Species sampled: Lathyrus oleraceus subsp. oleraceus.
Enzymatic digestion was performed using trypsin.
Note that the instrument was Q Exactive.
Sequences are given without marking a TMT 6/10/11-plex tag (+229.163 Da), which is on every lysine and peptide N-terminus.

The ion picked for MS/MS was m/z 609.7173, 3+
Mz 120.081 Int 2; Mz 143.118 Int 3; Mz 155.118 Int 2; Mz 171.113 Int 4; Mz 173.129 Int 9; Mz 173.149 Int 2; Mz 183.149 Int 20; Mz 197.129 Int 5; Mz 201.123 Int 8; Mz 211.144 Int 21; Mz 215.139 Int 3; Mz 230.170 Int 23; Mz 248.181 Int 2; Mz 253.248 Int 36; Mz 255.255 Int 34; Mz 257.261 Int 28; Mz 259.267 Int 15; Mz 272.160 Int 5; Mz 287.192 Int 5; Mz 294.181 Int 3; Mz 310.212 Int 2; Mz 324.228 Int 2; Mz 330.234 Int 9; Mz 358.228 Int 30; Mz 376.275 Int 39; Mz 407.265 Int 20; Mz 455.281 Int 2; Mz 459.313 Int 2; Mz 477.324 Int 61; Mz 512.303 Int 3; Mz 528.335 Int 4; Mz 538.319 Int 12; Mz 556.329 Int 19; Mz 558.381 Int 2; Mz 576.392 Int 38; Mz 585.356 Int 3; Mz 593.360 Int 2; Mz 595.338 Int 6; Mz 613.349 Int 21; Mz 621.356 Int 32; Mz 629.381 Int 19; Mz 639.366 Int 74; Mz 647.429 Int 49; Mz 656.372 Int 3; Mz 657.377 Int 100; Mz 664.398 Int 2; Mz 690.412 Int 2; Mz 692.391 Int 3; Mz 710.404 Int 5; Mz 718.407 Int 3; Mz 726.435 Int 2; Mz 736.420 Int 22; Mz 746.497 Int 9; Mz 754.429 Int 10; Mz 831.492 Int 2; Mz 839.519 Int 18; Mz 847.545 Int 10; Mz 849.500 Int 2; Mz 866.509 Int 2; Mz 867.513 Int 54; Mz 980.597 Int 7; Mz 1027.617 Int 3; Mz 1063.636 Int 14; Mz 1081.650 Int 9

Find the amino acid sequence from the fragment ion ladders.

The precursor appears at m/z 609.7173 with charge 3+; its neutral mass is 1826.130 Da.

y series, C-terminal end first, starting from the mass of water plus a proton (19.018):
y1 376.275: +357.257 = K(+229.16)
y2 477.324: +101.049 = T
y3 576.392: +99.068 = V
y4 647.429: +71.037 = A
y5 746.497: +99.068 = V
y6 847.545: +101.048 = T
From the last y ion to the whole peptide (MH+): 979.59 = a gap of unknown composition

Take a proton (1.007) as the start and read the b series from the N-terminus:
b1 287.192: +286.185 = G with the terminal +229.16
b2 358.228: +71.036 = A
b3 455.281: +97.053 = P
b4 556.329: +101.048 = T
b5 657.377: +101.048 = T
b6 754.429: +97.052 = P
b7 867.513: +113.084 = L/I
b8 980.597: +113.084 = L/I
b9 1081.650: +101.053 = T

Calculated mass 1826.128 Da; matched peptide GAPTTPLITVAVTK. The masses do not tell L from I, so that choice is not read from the ladders.

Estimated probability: 0.99
Ion assignments: 143.118 = VA-CO internal, 171.113 = VA internal, 173.129 = TV-CO internal, 183.149 = PL-CO internal, 197.129 = IT-H2O internal, 201.123 = TV internal, 211.144 = PL internal, 215.139 = IT internal, 230.170 = intact tag, 272.160 = TVA internal, 287.192 = b1, 324.228 = PLI internal, 330.234 = a2, 358.228 = b2, 376.275 = y1, 455.281 = b3, 459.313 = y2-H2O, 477.324 = y2, 528.335 = a4, 538.319 = b4-H2O, 556.329 = b4, 558.381 = y3-H2O, 576.392 = y3, 629.381 = a5, 639.366 = b5-H2O, 647.429 = y4, 657.377 = b5, 726.435 = a6, 736.420 = b6-H2O, 746.497 = y5, 754.429 = b6, 839.519 = a7, 847.545 = y6, 849.500 = b7-H2O, 867.513 = b7, 980.597 = b8, 1063.636 = b9-H2O, 1081.650 = b9